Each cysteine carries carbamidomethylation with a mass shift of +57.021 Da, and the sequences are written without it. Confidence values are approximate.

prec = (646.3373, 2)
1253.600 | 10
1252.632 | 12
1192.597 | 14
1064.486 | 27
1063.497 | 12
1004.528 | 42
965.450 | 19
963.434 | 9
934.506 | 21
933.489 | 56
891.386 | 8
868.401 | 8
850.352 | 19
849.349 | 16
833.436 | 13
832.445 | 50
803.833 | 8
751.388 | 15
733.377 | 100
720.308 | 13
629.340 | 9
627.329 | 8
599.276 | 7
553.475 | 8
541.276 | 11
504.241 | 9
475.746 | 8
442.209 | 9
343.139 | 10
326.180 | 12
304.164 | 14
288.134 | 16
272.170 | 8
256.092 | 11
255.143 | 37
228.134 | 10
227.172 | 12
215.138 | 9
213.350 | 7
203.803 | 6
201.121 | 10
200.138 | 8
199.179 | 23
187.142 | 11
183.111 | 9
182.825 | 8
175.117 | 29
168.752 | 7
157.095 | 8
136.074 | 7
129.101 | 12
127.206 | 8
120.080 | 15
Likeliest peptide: VGMATVSGVEVSR [confident]
Modifications: none
Share of listed intensity explained: 43%
Cleavages seen: 7 of 12
Observed mass: 1290.660 Da
Residues whose order the peaks leave open: S7-S12
Annotation: 129.10 a2+, 157.10 b2+, 175.12 y1+, 183.11 int TV-H2O, 201.12 int TV, 288.13 b3+, 442.21 b5-H2O+, 541.28 b6-H2O+, 733.38 y7+, 832.45 y8+, 933.49 y9+, 1004.53 y10+, 1192.60 y12+

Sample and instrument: The proteins had been digested by trypsin. The mass spectrometer used was Orbitrap Exploris 480, with HCD as the fragmentation method.